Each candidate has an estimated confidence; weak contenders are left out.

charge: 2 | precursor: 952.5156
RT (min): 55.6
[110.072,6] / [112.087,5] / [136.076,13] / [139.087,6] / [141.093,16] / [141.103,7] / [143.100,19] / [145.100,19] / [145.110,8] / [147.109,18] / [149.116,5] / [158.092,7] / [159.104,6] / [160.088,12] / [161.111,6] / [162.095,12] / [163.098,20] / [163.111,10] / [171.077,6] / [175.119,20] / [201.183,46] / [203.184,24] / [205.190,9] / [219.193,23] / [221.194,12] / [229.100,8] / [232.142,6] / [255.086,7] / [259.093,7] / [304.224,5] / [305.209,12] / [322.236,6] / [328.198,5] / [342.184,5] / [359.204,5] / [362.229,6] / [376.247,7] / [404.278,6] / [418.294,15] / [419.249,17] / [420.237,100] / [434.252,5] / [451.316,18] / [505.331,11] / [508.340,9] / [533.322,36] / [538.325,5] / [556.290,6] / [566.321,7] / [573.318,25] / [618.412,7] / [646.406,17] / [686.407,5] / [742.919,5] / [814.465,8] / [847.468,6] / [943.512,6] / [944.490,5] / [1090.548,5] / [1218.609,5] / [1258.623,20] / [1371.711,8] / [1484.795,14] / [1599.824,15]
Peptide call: (+304.21)-DLISNNEQLPMLGR (confidence 99%)
Modifications: an iTRAQ 8-plex tag on the N-terminus
Calculated mass: 1903.0140 Da
Matched intensity: 43%
Bonds covered: 10 of 13
Annotated peaks: b1 420.237, b2 533.322, y5 573.318, y1 175.119, y11 1258.623, b3 646.406, y13 1484.795, a2 505.331, internal PM 229.100, y12 1371.711, y7 814.465, a3 618.412, y1-NH3 158.092, y2 232.142, b5 847.468, y5-NH3 556.290, y8 943.512, internal LPM 342.184, y3-NH3 328.198, b6-NH3 944.490, y6 686.407, b7 1090.548, b8 1218.609, immonium R-NH3 112.087

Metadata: The analysed material came from Homo sapiens. Recorded for this sample: material: uterosacral ligament connective tissue. Protease: trypsin. Instrument used: Q Exactive.